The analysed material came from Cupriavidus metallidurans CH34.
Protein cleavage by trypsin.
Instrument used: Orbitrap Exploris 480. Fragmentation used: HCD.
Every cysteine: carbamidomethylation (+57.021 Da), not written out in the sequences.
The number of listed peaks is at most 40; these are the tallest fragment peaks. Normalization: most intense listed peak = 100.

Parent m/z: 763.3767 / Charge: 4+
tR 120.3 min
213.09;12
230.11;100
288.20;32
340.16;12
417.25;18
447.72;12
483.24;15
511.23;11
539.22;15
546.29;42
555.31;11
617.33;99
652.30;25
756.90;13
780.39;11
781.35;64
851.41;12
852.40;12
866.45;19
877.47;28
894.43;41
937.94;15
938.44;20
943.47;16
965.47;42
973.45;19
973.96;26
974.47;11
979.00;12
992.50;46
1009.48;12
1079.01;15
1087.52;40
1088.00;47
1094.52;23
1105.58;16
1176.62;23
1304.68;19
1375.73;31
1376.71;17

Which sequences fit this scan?
NAESHLELAEASASQHAQALDLFAEELR
Est. probability: 99%

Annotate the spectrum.
230.11 [internal ASA], 288.20 [y2], 417.25 [y3], 447.72 [b8++], 483.24 [b9++], 539.22 [b5], 546.29 [y4], 617.33 [y5], 652.30 [b6], 756.90 [y13++], 781.35 [b7], 877.47 [y7], 894.43 [b8], 937.94 [b18++], 938.44 [b18++ 13C], 943.47 [y17++], 965.47 [b9], 973.45 [b19++], 973.96 [b19++ 13C], 979.00 [y18++], 992.50 [y8], 1079.01 [b21-NH3++], 1087.52 [b21++], 1094.52 [b10], 1105.58 [y9], 1176.62 [y10], 1304.68 [y11], 1375.73 [y12]